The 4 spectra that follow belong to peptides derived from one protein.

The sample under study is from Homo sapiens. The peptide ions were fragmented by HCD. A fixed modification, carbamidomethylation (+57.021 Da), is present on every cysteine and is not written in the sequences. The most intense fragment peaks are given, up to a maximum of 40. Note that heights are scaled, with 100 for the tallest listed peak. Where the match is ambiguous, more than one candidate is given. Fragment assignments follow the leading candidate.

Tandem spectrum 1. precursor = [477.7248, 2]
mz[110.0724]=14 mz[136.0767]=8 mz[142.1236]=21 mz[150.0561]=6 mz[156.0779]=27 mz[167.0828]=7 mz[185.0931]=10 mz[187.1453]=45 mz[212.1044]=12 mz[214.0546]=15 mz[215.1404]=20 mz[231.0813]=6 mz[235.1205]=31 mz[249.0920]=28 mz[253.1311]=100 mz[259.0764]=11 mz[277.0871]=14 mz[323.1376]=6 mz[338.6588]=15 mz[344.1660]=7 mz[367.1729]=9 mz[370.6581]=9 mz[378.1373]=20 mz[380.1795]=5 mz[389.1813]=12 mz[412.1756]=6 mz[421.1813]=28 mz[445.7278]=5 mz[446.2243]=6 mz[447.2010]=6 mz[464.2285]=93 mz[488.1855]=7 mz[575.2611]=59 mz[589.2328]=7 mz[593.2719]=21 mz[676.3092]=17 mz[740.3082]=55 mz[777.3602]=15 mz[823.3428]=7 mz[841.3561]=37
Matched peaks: y1 +H (156.0779) | y2 +P (253.1311) | y3 +N (367.1729) | y4 +P (464.2285) | y5 +E (593.2719) | y6 +M(ox) (740.3082) | y6++ (370.6581) | y7 +T (841.3561) | y7++ (421.1813) | b2 +IT (215.1404) | y2-H2O (235.1205) | y4-NH3 (447.2010) | y5-H2O (575.2611) | y6-CH4SO (676.3092) | y6-CH4SO++ (338.6588) | y7-CH4SO (777.3602) | y7-H2O (823.3428) | y7-CH4SO++ (389.1813) | y7-H2O++ (412.1756) | b3-H2O (344.1660) | a2 (187.1453) | parent-CH4SO++ (445.7278) | int. PN (212.1044) | int. TM(ox)-H2O (231.0813) | int. TM(ox) (249.0920) | int. M(ox)E-H2O (259.0764) | int. M(ox)E (277.0871) | int. TM(ox)E (378.1373) | int. M(ox)EPN (488.1855) | imm. H (110.0724)
Shortlist: {"ITM(ox)EPNPH": "99%"}

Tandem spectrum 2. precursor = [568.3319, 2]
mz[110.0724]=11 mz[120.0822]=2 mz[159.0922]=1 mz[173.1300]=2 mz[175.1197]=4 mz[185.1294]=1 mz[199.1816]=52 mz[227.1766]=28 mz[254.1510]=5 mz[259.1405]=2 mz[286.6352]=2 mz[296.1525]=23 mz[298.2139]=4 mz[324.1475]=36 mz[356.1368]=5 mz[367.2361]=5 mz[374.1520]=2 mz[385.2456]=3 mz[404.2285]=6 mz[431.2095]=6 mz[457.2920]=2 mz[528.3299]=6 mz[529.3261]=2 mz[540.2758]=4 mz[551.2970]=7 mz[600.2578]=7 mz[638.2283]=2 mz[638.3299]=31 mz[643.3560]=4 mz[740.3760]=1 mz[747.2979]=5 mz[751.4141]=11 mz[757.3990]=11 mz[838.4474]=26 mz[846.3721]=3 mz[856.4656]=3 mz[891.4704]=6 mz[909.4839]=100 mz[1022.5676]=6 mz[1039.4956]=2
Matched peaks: y1 +R (175.1197) | y4 +GAT (404.2285) | y5 +F (551.2970) | y6 +S (638.3299) | y7 +L (751.4141) | y8 +S (838.4474) | y9 +A (909.4839) | y10 +I (1022.5676) | b2 +II (227.1766) | b3 +A (298.2139) | b4 +S (385.2456) | y2-NH3 (259.1405) | y9-H2O (891.4704) | b4-H2O (367.2361) | a2 (199.1816) | int. IA (185.1294) | imm. F (120.0822)
Shortlist: {"IIASLSFGATR": "99%"}

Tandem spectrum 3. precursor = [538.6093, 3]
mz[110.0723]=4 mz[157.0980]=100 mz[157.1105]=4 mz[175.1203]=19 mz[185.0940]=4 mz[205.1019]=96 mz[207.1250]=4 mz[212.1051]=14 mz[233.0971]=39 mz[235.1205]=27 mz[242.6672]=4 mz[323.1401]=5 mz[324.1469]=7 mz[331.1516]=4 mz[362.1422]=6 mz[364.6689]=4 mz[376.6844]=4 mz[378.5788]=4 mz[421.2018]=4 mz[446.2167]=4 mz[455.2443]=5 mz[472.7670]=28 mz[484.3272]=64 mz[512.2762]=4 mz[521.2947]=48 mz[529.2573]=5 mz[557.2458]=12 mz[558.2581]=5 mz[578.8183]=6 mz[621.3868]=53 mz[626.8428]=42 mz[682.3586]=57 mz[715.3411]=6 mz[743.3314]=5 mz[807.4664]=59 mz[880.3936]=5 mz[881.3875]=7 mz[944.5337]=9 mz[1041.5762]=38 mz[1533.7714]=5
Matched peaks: y1 +R (175.1203) | y4 +PVL (484.3272) | y4++ (242.6672) | y5 +H (621.3868) | y6 +W (807.4664) | y7 +H (944.5337) | y7++ (472.7670) | y8 +P (1041.5762) | y8++ (521.2947) | y10++ +PN (626.8428) | b2 +TM (233.0971) | b3 +E (362.1422) | y1-H2O (157.1105) | y11-H2O++ (682.3586) | a2 (205.1019) | int. PH-CO (207.1250) | int. PN (212.1051) | int. PH (235.1205) | int. HW (324.1469) | int. PHW (421.2018) | int. PNPH (446.2167) | int. PHWH (558.2581) | imm. H (110.0723)
Shortlist: {"TMEPNPHWHPVLR": "99%"}

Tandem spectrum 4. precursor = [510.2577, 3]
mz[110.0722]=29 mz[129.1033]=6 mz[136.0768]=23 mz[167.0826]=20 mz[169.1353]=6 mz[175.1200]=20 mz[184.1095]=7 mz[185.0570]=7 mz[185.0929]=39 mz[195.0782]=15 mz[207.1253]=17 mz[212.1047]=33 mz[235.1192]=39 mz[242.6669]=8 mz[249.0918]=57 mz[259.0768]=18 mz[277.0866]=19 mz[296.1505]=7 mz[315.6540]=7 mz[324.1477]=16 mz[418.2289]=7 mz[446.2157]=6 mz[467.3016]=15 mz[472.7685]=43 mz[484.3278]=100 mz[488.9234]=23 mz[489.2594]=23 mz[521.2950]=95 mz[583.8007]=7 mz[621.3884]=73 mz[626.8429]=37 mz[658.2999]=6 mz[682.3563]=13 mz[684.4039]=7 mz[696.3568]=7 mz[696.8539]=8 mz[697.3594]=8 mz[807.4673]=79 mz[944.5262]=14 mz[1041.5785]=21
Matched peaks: y1 +R (175.1200) | y4 +PVL (484.3278) | y4++ (242.6669) | y5 +H (621.3884) | y6 +W (807.4673) | y7 +H (944.5262) | y7++ (472.7685) | y8 +P (1041.5785) | y8++ (521.2950) | y10++ +PN (626.8429) | y10+++ (418.2289) | b2 +M(ox)E (277.0866) | y4-NH3 (467.3016) | y11-H2O++ (682.3563) | b2-H2O (259.0768) | b6-CH4SO (658.2999) | a2 (249.0918) | parent-CH4SO+++ (488.9234) | int. PN-CO (184.1095) | int. PH-CO (207.1253) | int. PN (212.1047) | int. PH (235.1192) | int. HW-CO (296.1505) | int. HW (324.1477) | int. PNPH (446.2157) | imm. H (110.0722) | parent-CH4SO+++ isotope (489.2594)
Shortlist: {"M(ox)EPNPHWHPVLR": "99%"}

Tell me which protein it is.
Alpha-ketoglutarate-dependent dioxygenase alkB homolog 3 (ALKBH3, Q96Q83).

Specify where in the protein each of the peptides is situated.
ITMEPNPH (146-153), TMEPNPHWHPVLR (147-159), MEPNPHWHPVLR (148-159), IIASLSFGATR (203-213).

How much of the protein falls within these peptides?
9% of the sequence (25 out of 286 residues).